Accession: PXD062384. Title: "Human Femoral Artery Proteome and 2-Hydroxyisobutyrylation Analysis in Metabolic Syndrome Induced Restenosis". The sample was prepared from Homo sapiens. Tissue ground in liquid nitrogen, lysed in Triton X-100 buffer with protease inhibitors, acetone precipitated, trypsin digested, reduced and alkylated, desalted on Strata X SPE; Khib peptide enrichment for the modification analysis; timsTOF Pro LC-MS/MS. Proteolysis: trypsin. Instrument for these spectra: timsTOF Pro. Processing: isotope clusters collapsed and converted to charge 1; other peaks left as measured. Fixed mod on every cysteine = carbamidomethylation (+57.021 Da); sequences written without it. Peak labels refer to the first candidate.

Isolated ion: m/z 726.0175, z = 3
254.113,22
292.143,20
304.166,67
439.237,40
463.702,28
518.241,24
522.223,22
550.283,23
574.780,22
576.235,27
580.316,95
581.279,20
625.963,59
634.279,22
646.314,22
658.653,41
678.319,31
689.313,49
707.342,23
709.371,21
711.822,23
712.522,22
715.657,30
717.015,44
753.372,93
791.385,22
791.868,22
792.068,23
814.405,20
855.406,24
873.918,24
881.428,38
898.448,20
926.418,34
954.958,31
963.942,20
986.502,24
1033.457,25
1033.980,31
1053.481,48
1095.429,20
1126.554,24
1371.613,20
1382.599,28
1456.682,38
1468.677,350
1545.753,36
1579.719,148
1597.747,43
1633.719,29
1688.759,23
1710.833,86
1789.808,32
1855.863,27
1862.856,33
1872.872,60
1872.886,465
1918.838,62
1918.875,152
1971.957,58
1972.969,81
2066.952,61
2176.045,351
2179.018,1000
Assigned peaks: 1872.886 (y15) | 2176.045 (parent) | 1468.677 (y12) | 1579.719 (y13-NH3) | 580.316 (b5) | 753.372 (y6) | 1972.969 (y16 isotope) | 304.166 (b3) | 1971.957 (y16) | 881.428 (y7) | 1855.863 (y15-NH3) | 855.406 (y14++) | 1371.613 (y11)
Top hit: GFVYLQPHSEHQGVVYCR [highly likely]
Mods: only the fixed ones; Chemical formula: C98H142N28O27S; Calculated mass: 2175.0320 Da; Intensity explained: 40%; Backbone bonds with an ion: 8 of 17; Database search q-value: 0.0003; Organism: Homo sapiens; Precursor neutral mass: 2175.031 Da; Residues whose order the peaks leave open: G1-F2, H8-H11, G13-R18